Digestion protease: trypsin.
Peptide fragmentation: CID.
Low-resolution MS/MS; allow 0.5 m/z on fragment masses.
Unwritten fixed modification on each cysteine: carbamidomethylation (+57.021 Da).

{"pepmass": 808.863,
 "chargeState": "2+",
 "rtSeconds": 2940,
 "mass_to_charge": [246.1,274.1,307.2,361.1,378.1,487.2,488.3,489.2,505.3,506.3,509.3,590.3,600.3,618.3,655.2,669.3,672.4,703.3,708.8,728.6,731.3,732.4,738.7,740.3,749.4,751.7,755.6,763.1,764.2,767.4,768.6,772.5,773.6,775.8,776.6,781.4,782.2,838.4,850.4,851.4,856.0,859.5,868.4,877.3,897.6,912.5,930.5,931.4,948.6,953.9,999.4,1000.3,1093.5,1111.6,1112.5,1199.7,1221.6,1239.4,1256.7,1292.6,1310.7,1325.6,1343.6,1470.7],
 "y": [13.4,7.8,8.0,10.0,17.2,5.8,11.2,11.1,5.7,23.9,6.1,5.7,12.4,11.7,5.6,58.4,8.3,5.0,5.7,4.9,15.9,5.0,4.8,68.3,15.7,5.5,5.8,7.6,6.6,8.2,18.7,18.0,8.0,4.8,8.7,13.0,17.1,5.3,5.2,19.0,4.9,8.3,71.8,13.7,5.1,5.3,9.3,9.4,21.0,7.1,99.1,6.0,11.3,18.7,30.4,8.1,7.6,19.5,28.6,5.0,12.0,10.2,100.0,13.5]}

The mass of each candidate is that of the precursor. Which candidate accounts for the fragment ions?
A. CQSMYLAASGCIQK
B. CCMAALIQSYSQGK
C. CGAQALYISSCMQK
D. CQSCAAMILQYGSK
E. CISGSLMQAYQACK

The answer is E. b and y ions matched: 3 for A, 4 for B, 6 for C, 3 for D and 25 for E.

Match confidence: near certain, 99%
Fragment annotation: 307.2 [y2]; 378.1 [y3]; 506.3 [y4]; 669.3 [y5]; 740.3 [y6]; 868.4 [y7]; 999.4 [y8]; 1112.5 [y9]; 1199.7 [y10]; 1256.7 [y11]; 1343.6 [y12]; 672.4 [y12(2+)]; 274.1 [b2]; 361.1 [b3]; 505.3 [b5]; 618.3 [b6]; 749.4 [b7]; 877.3 [b8]; 948.6 [b9]; 1111.6 [b10]; 1310.7 [b12]; 1470.7 [b13]; 488.3 [y4-H2O]; 850.4 [y7-H2O]; 851.4 [y7-NH3]; 1325.6 [y12-H2O]; 487.2 [b5-H2O]; 600.3 [b6-H2O]; 731.3 [b7-H2O]; 859.5 [b8-H2O]; 931.4 [b9-NH3]; 1093.5 [b10-H2O]; 1221.6 [b11-H2O]; 1292.6 [b12-H2O]; 246.1 [a2]; 590.3 [a6]; 732.4 [b7-H2O+i]; 1000.3 [y8+i]